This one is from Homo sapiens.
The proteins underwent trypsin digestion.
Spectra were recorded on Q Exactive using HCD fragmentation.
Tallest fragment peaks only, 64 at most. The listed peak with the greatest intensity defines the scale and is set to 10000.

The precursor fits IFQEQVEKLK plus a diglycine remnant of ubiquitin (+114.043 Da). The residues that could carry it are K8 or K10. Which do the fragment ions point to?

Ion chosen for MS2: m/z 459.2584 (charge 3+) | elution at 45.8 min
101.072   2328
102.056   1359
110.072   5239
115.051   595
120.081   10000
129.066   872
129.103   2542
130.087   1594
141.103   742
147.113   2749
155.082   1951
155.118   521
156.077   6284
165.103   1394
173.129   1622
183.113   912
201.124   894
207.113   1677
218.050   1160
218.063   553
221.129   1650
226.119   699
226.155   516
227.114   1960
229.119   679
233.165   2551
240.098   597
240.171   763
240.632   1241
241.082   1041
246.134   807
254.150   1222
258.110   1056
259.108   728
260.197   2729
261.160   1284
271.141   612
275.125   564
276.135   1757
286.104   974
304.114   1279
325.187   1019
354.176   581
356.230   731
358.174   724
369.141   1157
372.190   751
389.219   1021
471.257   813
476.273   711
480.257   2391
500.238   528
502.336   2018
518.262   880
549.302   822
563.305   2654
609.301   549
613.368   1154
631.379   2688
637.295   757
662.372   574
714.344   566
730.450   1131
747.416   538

The assignment to K8 agrees with y1 at 147.113 and y2 at 260.197, while the assignment to K10 does not. Result: site K8, IFQEQVEK[+114.0429]LK.

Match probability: 99%
Marked peaks: imm(Q) 101.072, imm(E) 102.056, imm(F) 120.081, y1-H2O 129.103, y1-NH3 130.087, y1 147.113, a2 233.165, y2 260.197, b2 261.160, b3-NH3 372.190, b3 389.219, int VEK[+114.0429] 471.257, y3 502.336, b4 518.262, y8-H2O^2 549.302, y4-H2O 613.368, y4 631.379, y5 730.450